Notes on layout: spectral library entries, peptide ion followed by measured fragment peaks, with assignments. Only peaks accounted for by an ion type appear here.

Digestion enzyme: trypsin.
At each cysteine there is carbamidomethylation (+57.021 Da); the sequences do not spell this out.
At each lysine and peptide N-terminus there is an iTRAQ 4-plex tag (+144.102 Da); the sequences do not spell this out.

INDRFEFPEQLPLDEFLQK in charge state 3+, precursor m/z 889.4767
(84.044,33) = E-H2O immonium,
(86.097,100) = L/I immonium,
(101.071,16) = Q immonium,
(120.081,28) = F immonium,
(291.217,93) = y1+,
(326.171,24) = internal PLD,
(355.159,76) = internal PEQ,
(402.245,21) = y2-NH3+,
(419.272,18) = y2+,
(455.211,20) = internal PLDE,
(532.358,54) = y3+,
(533.775,26) = b7++,
(582.301,24) = b8++,
(646.820,65) = b9++,
(679.419,18) = y4+,
(710.851,75) = b10++,
(711.351,87) = b10++ iso1,
(919.475,20) = b6+,
(923.490,18) = y6+,
(1066.542,22) = b7+,
(1133.623,58) = y8+
Probability: 0.99

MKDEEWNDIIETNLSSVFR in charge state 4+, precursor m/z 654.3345
(84.044,4) = E-H2O immonium,
(86.096,95) = L/I immonium,
(87.055,5) = N immonium,
(102.055,8) = E immonium,
(120.081,4) = F immonium,
(175.119,6) = y1+,
(305.159,5) = y2-NH3+,
(461.234,15) = b5++,
(508.285,19) = y4+,
(595.318,46) = y5+,
(660.287,6) = b8-NH3++,
(668.809,100) = b8++,
(708.401,15) = y6+,
(725.347,5) = b9++,
(923.480,6) = y8+,
(1052.526,6) = y9+
Probability: 0.99